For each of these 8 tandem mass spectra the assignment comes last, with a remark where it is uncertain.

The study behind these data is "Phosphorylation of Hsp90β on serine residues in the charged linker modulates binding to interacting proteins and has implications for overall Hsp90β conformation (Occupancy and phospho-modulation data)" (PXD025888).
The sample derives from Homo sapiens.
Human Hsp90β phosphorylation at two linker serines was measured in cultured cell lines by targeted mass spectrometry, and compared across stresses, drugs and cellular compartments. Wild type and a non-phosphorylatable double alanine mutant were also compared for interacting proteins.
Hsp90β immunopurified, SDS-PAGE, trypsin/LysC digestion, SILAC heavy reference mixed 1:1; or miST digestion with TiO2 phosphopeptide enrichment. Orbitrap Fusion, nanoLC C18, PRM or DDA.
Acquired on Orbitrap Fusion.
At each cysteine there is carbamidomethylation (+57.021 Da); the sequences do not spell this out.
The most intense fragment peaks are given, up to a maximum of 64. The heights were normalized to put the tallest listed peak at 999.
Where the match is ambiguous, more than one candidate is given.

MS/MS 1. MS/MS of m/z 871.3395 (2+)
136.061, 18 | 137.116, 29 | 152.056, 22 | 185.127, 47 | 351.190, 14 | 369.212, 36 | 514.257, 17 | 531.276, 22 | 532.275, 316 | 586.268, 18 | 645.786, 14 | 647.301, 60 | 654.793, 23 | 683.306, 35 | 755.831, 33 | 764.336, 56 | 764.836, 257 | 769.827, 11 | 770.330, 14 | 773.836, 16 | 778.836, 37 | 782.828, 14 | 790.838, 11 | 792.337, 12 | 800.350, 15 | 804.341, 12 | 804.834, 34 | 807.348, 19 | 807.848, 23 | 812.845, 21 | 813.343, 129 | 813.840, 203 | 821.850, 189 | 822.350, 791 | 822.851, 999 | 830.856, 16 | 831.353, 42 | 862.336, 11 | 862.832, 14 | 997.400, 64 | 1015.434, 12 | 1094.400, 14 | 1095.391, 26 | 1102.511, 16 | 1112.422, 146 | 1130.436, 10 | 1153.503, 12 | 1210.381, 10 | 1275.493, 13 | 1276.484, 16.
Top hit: DYGHS(ph)SSR(+10)DDYPSR(+10)
Assignment confidence: likely, 80%
Alternatives: DYGHSS(ph)SR(+10)DDYPSR(+10) - long shot, 15%; DYGHSSS(ph)R(+10)DDYPSR(+10) - long shot, 5%
Too few site-determining ions to place the modification firmly.
Neutral mass: 1740.664 Da
Peaks accounted for (first sequence):
mz,ion
185.13,y1+
369.21,y3+
532.28,y4+
647.30,y5+
1015.43,y8+
1102.51,y9+
813.84,y13++
1095.39,b9+
1210.38,b10+
351.19,y3-H2O+
514.26,y4-H2O+
586.27,y10-H3PO4++
654.79,y11-H3PO4++
683.31,y12-H3PO4++
764.84,y13-H3PO4++
804.83,y13-H2O++
997.40,b9-H3PO4+
1112.42,b10-H3PO4+
1275.49,b11-H3PO4+
822.35,parent-H3PO4++
862.34,parent-H2O++
862.83,parent-NH3++
822.85,parent-H3PO4++ isotope
1276.48,b11-H3PO4+ isotope

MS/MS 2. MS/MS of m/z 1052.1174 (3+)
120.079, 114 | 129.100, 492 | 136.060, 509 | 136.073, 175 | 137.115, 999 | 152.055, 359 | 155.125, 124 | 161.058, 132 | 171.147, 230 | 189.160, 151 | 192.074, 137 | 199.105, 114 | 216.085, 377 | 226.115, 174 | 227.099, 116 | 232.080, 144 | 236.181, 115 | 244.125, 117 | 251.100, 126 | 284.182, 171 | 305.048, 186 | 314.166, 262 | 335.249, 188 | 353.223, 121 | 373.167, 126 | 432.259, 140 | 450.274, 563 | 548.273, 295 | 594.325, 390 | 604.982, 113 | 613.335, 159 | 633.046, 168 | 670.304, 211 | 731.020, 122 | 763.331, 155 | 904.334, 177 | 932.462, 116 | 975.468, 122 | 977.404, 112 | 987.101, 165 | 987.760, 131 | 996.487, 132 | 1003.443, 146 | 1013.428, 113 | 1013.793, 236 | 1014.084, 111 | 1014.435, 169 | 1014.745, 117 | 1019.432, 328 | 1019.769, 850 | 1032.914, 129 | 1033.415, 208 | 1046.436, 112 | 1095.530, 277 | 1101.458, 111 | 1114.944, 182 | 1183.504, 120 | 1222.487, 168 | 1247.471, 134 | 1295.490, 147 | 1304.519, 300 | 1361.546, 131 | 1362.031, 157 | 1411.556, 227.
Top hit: K(+8)VVDYSQFQES(ph)DDADEDYGR(+10)DSGPPTK(+8)
Assignment confidence: very likely, 90%
Alternatives: K(+8)VVDYS(ph)QFQESDDADEDYGR(+10)DSGPPTK(+8) - long shot, 10%
Too few site-determining ions to place the modification firmly.
Cleavages seen: 10 of 26
Source protein: Nuclear ubiquitous casein and cyclin-dependent kinase substrate 1 (NUCKS1, Q9H1E3)
Neutral mass: 3153.330 Da
Peaks accounted for (first sequence):
mz,ion
155.13,y1+
353.22,y3+
594.33,y6+
1095.53,y10+
548.27,y10++
670.30,y12++
763.33,y14++
236.18,b2+
335.25,b3+
450.27,b4+
613.34,b5+
137.12,y1-H2O+
1114.94,y20-H3PO4++
1222.49,y22-H3PO4++
1361.55,y24-H3PO4++
432.26,b4-H2O+
1046.44,parent-NH3+++
314.17,internal VVD
136.07,imm(Y)
1362.03,y24-H3PO4++ isotope

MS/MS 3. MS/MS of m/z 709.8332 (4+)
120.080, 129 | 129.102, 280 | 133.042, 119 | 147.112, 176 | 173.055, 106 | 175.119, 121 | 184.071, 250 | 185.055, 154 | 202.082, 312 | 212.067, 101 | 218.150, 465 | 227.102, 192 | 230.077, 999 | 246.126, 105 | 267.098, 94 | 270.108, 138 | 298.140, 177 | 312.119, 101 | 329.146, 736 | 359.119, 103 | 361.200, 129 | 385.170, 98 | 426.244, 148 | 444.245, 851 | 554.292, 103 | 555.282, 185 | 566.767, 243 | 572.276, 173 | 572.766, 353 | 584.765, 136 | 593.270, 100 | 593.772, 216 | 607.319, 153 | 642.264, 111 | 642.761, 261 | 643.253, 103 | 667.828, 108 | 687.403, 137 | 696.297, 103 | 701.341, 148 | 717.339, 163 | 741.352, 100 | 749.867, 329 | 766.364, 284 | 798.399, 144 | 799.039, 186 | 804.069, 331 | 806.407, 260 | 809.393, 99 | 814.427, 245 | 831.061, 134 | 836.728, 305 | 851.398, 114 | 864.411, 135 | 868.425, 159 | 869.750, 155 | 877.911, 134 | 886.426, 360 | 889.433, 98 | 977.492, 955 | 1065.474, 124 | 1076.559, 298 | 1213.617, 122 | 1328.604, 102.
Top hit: NDVLSRS(ph)NVCINGNHVYLEQPEAK
Assignment confidence: toss-up, 55%
Alternatives: NDVLS(ph)RSNVCINGNHVYLEQPEAK - toss-up, 40%
Too few site-determining ions to place the modification firmly.
Source protein: Rab11 family-interacting protein 1 (RAB11FIP1, Q6WKZ4)
Neutral mass: 2835.304 Da
Peaks accounted for (first sequence):
mz,ion
147.11,y1+
218.15,y2+
444.25,y4+
701.34,y6+
814.43,y7+
977.49,y8+
1076.56,y9+
1213.62,y10+
607.32,y10++
749.87,y13++
806.41,y14++
886.43,y15++
799.04,y20+++
836.73,y21+++
869.75,y22+++
230.08,b2+
329.15,b3+
1065.47,b9+
129.10,y1-H2O+
554.29,y5-H2O+
555.28,y5-NH3+
741.35,y13-NH3++
877.91,y15-NH3++
212.07,b2-H2O+
312.12,b3-NH3+
868.43,b8-H3PO4+
202.08,a2+
227.10,internal PE
298.14,internal PEA
133.04,imm(C(cam))

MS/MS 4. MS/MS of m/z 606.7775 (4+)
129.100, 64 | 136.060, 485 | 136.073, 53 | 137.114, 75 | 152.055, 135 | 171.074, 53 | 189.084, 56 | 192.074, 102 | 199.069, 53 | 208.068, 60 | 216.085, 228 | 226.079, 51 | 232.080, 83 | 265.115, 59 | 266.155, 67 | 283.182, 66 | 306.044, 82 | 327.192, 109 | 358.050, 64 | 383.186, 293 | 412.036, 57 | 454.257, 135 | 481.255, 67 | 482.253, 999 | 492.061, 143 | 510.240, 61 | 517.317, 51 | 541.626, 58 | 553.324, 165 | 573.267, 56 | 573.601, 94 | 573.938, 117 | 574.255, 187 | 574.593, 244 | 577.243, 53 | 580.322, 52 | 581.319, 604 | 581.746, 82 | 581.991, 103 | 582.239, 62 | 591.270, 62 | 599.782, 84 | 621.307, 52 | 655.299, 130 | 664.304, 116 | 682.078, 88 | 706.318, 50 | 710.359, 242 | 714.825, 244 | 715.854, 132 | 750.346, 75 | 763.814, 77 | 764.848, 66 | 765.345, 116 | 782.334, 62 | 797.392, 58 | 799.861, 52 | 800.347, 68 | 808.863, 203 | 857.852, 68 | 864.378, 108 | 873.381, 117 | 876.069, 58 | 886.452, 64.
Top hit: R(+10)SEVVESTTES(ph)QDK(+8)ENSHQK(+8)
Assignment confidence: very likely, 95%
Cleavages seen: 10 of 19
Source protein: Telomere-associated protein RIF1 (RIF1, Q5UIP0)
Neutral mass: 2423.081 Da
Peaks accounted for:
mz,ion
283.18,y2+
621.31,y5+
750.35,y6+
886.45,y7+
763.81,y12++
857.85,y14++
383.19,b3+
482.25,b4+
581.32,b5+
710.36,b6+
797.39,b7+
137.11,y1-H2O+
266.16,y2-NH3+
599.78,y10-H3PO4++
664.30,y11-H3PO4++
714.83,y12-H3PO4++
765.35,y13-H3PO4++
808.86,y14-H3PO4++
873.38,y15-H3PO4++
454.26,a4+
553.32,a5+
171.07,internal ST-H2O
189.08,internal ST

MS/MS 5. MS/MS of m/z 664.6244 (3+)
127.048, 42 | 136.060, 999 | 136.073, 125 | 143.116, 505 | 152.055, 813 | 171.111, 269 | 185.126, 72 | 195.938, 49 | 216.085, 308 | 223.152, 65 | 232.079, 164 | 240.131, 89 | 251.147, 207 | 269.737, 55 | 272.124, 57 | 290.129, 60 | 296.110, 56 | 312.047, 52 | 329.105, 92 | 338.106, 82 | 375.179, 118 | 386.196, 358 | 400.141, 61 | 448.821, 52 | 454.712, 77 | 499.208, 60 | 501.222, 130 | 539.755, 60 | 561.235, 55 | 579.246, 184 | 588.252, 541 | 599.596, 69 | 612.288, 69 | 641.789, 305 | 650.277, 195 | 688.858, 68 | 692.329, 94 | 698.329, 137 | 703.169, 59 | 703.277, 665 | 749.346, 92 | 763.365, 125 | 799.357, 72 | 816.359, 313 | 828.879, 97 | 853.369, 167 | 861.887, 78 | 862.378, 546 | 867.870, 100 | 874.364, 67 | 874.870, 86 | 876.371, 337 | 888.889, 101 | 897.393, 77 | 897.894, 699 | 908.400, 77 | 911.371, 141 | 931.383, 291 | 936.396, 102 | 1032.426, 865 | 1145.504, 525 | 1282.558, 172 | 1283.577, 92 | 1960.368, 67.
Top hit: VAS(ph)GSDLHLTDIDSDSNR(+10)
Assignment confidence: likely, 80%
Alternatives: VASGS(ph)DLHLTDIDSDSNR(+10) - long shot, 20%
Too few site-determining ions to place the modification firmly.
Source protein: Unconventional myosin-XVIIIa (MYO18A, Q92614)
Neutral mass: 1990.851 Da
Peaks accounted for (first sequence):
mz,ion
185.13,y1+
386.20,y3+
501.22,y4+
588.25,y5+
703.28,y6+
816.36,y7+
931.38,y8+
1032.43,y9+
1145.50,y10+
1282.56,y11+
641.79,y11++
698.33,y12++
799.36,y14++
911.37,y16++
171.11,b2+
338.11,b3+
862.38,y16-H3PO4++
897.89,y17-H3PO4++
240.13,b3-H3PO4+
499.21,b6-H3PO4+
612.29,b7-H3PO4+
749.35,b8-H3PO4+
375.18,b8-H3PO4++
539.76,b11-H3PO4++
143.12,a2+
223.15,internal LH-CO
251.15,internal LH
1283.58,y11+ isotope

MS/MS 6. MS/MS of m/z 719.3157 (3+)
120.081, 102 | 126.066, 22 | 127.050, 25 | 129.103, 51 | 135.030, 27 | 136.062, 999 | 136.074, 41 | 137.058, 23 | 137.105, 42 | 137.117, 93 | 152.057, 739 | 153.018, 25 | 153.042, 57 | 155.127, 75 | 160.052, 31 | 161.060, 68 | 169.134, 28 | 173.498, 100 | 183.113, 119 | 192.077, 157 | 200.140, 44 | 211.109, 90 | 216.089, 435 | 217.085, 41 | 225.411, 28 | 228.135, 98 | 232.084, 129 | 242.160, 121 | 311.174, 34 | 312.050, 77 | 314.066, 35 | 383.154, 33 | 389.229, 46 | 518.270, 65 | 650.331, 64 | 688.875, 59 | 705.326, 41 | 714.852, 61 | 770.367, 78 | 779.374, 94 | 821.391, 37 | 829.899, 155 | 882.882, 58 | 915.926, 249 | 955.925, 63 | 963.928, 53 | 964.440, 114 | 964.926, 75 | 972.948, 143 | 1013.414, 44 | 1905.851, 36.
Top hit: LNGDTEEGFNR(+10)LS(ph)DEFSK(+8)
Assignment confidence: near certain, 99%
Cleavages seen: 5 of 17
Source protein: ATP-dependent RNA helicase DDX50 (DDX50, Q9BQ39)
Neutral mass: 2154.925 Da
Peaks accounted for:
mz,ion
155.13,y1+
242.16,y2+
389.23,y3+
518.27,y4+
228.14,b2+
137.12,y1-H2O+
650.33,y11-H3PO4++
714.85,y12-H3PO4++
779.37,y13-H3PO4++
829.90,y14-H3PO4++
915.93,y16-H3PO4++
972.95,y17-H3PO4++
1013.41,y17-NH3++
211.11,b2-NH3+
383.15,b4-NH3+
200.14,a2+
120.08,imm(F)

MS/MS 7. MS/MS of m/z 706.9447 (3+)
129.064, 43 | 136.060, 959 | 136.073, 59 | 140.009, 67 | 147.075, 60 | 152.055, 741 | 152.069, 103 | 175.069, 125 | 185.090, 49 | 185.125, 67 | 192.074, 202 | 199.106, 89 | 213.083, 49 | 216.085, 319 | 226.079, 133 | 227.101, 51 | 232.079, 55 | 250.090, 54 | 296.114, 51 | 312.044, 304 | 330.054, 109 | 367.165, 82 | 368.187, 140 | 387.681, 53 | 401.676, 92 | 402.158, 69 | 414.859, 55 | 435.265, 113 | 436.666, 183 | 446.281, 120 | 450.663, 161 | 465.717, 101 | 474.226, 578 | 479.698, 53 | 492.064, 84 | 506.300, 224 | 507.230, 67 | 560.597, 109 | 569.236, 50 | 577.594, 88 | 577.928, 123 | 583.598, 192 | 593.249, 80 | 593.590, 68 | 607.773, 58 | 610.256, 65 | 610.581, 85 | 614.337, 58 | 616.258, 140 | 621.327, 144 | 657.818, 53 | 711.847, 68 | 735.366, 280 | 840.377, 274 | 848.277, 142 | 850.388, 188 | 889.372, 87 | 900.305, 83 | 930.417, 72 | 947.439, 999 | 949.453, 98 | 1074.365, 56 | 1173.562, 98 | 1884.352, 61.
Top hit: SSS(ph)PCR(+10)T(ph)PEPDNDAHLR(+10)
Assignment confidence: very likely, 95%
Cleavages seen: 9 of 16
Source protein: Ubiquitin carboxyl-terminal hydrolase 20 (USP20, Q9Y2K6)
Neutral mass: 2117.812 Da
Peaks accounted for:
mz,ion
185.13,y1+
435.27,y3+
506.30,y4+
621.33,y5+
735.37,y6+
368.19,y6++
850.39,y7+
947.44,y8+
474.23,y8++
889.37,y14++
593.25,y14+++
175.07,b2+
930.42,y8-NH3+
465.72,y8-NH3++
711.85,y12-H3PO4++
840.38,y14-H3PO4++
147.08,a2+
593.59,y14+++ isotope

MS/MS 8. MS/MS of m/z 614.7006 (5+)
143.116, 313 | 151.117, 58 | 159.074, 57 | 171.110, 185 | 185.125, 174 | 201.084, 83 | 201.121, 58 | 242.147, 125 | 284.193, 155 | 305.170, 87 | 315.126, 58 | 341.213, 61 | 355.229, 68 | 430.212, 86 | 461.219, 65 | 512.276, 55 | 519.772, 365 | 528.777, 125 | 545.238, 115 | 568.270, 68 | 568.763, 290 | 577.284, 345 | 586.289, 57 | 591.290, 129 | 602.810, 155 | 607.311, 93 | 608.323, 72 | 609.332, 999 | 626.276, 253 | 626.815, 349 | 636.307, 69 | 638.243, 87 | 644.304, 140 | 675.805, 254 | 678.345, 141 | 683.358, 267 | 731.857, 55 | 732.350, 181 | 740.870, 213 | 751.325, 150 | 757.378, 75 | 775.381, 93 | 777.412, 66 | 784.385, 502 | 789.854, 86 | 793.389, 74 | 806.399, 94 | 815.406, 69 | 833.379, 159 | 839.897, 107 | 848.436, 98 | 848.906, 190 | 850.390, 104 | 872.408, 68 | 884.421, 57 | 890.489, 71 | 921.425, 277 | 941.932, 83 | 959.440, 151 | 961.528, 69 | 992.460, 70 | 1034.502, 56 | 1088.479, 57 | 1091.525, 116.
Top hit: LGIAVIHGEAQDAESDLVDGR(+10)HS(ph)PPMVR(+10)
Assignment confidence: near certain, 99%
Cleavages seen: 15 of 27
Source protein: Phosphoribosyl pyrophosphate synthase-associated protein 2 (PRPSAP2, O60256)
Neutral mass: 3068.467 Da
Peaks accounted for:
mz,ion
185.13,y1+
512.28,y4+
609.33,y5+
305.17,y5++
568.76,y9++
626.28,y10++
675.81,y11++
732.35,y12++
789.85,y13++
833.38,y14++
171.11,b2+
284.19,b3+
355.23,b4+
890.49,b9+
961.53,b10+
602.81,b12++
678.35,y6-H3PO4+
815.41,y7-H3PO4+
519.77,y9-H3PO4++
577.28,y10-H3PO4++
626.82,y11-H3PO4++
683.36,y12-H3PO4++
740.87,y13-H3PO4++
784.39,y14-H3PO4++
848.91,y15-H3PO4++
884.42,y16-H3PO4++
941.93,y17-H3PO4++
143.12,a2+
201.08,internal EA
242.15,internal GIA
315.13,internal AQD
341.21,internal GIAV